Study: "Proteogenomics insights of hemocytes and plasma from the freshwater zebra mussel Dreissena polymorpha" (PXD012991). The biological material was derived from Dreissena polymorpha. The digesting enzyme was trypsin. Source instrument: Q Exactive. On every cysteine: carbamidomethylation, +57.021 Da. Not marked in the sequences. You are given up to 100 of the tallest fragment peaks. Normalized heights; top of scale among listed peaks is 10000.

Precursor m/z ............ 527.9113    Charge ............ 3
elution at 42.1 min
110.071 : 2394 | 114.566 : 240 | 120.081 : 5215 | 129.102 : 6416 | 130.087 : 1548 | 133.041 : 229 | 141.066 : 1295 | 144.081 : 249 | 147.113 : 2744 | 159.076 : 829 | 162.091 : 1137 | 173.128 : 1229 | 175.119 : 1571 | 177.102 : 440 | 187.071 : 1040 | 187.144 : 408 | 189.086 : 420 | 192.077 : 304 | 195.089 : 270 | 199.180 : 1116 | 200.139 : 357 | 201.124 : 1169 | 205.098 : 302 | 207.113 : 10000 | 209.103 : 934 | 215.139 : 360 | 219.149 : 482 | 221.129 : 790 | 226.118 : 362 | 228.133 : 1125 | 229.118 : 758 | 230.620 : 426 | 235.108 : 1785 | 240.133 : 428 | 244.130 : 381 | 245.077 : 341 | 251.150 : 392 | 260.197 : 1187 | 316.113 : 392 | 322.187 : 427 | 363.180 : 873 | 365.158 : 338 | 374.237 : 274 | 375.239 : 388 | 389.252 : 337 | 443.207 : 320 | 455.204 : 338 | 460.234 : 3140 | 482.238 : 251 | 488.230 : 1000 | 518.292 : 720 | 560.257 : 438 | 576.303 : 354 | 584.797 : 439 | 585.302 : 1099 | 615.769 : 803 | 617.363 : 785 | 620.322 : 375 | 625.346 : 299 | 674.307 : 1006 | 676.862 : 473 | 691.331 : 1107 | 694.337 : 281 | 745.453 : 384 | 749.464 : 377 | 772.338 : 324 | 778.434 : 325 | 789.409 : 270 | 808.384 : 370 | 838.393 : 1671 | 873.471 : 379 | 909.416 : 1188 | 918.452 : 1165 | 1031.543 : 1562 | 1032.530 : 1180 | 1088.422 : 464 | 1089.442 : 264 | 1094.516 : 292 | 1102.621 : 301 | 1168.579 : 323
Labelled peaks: [(147.11, "y1+"), (260.20, "y2+"), (374.24, "y3+"), (576.30, "y5+"), (691.33, "y6+"), (838.39, "y7+"), (488.23, "y8++"), (560.26, "y10++"), (674.31, "y12++"), (235.11, "b2+"), (129.10, "y1-H2O+"), (130.09, "y1-NH3+"), (615.77, "y11-H2O++"), (207.11, "a2+"), (195.09, "GH internal"), (200.14, "NI-CO internal"), (201.12, "VE-CO internal"), (228.13, "NI internal"), (229.12, "VE internal"), (110.07, "immonium H"), (120.08, "immonium F")]
Best hit: SFVESGHFDSDNIK [0.99]
Mods: none | Monoisotopic mass: 1580.7107 Da | Error: +0.9 ppm | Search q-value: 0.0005 | Measured neutral mass: 1580.712 Da